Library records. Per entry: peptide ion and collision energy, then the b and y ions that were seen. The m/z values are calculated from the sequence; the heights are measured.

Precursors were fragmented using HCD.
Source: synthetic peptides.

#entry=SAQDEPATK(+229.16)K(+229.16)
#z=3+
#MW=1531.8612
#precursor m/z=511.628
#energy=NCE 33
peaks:
159.076 / 0.07 [b2], 287.135 / 0.03 [b3], 367.270 / 0.03 [y2^2], 376.276 / 0.05 [y1], 402.162 / 0.05 [b4], 417.794 / 0.06 [y3^2], 453.313 / 0.03 [y4^2], 501.839 / 1.00 [y5^2], 531.205 / 0.02 [b5], 566.361 / 0.17 [y6^2]
623.874 / 0.38 [y7^2], 687.903 / 0.10 [y8^2]

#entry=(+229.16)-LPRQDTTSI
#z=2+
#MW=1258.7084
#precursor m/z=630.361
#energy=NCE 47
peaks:
132.102 / 0.17 [y1], 219.134 / 0.18 [y2], 343.254 / 1.00 [b1], 362.737 / 0.05 [b4^2], 420.250 / 0.58 [b5^2], 440.307 / 0.03 [b2], 470.774 / 0.03 [b6^2], 521.298 / 0.02 [b7^2], 536.256 / 0.01 [y5], 564.814 / 0.03 [b8^2]
596.408 / 0.07 [b3], 664.315 / 0.03 [y6], 839.494 / 0.03 [b5], 917.469 / 0.11 [y8]

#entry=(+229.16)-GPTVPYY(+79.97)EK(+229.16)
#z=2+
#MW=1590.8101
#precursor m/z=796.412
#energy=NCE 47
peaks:
287.192 / 0.73 [b1], 376.276 / 0.44 [y1], 384.244 / 0.13 [b2], 485.292 / 1.00 [b3], 504.736 / 0.01 [y5^2], 505.318 / 0.18 [y2], 584.361 / 0.35 [b4], 748.348 / 0.09 [y3], 844.477 / 0.03 [b6], 911.411 / 0.04 [y4]
1008.464 / 0.17 [y5], 1107.532 / 0.01 [y6]

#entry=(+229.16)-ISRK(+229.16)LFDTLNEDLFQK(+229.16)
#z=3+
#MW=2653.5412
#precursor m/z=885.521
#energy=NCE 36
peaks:
343.254 / 0.06 [b1], 376.276 / 0.35 [y1], 430.286 / 0.02 [b2], 472.326 / 0.02 [b4^2], 504.334 / 0.25 [y2], 528.868 / 0.06 [b5^2], 602.403 / 0.05 [b6^2], 651.403 / 0.43 [y3], 659.916 / 1.00 [b7^2], 710.440 / 0.10 [b8^2]
764.487 / 0.29 [y4], 766.982 / 0.09 [b9^2], 824.003 / 0.12 [b10^2], 879.514 / 0.28 [y5], 888.525 / 0.11 [b11^2], 946.038 / 0.50 [b12^2], 1002.580 / 0.08 [b13^2], 1008.556 / 0.04 [y6], 1076.114 / 0.04 [b14^2], 1122.599 / 0.08 [y7]
1140.144 / 0.05 [b15^2], 1235.683 / 0.03 [y8], 1318.825 / 0.04 [b7], 1336.731 / 0.09 [y9]

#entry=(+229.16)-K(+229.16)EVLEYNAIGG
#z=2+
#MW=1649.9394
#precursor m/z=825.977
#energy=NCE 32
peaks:
246.145 / 0.03 [y3], 529.337 / 0.35 [b5^2], 587.428 / 0.02 [b1], 610.868 / 0.29 [b6^2], 667.890 / 1.00 [b7^2], 703.408 / 0.65 [b8^2], 716.471 / 0.03 [b2], 759.950 / 0.06 [b9^2], 788.461 / 0.02 [b10^2], 815.539 / 0.03 [b3]
928.623 / 0.02 [b4], 1057.666 / 0.04 [b5], 1220.729 / 0.02 [b6], 1334.772 / 0.02 [b7], 1405.809 / 0.01 [b8]

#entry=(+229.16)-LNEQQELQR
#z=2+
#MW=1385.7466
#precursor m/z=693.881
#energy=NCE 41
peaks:
175.119 / 1.00 [y1], 303.178 / 0.16 [y2], 343.254 / 0.34 [b1], 416.262 / 0.43 [y3], 457.297 / 0.35 [b2], 545.304 / 0.16 [y4], 586.340 / 0.50 [b3], 673.363 / 0.11 [y5], 714.398 / 0.60 [b4], 801.421 / 0.31 [y6]
842.457 / 0.42 [b5], 930.464 / 0.13 [y7], 971.500 / 0.53 [b6], 1044.507 / 0.35 [y8], 1084.584 / 0.08 [b7]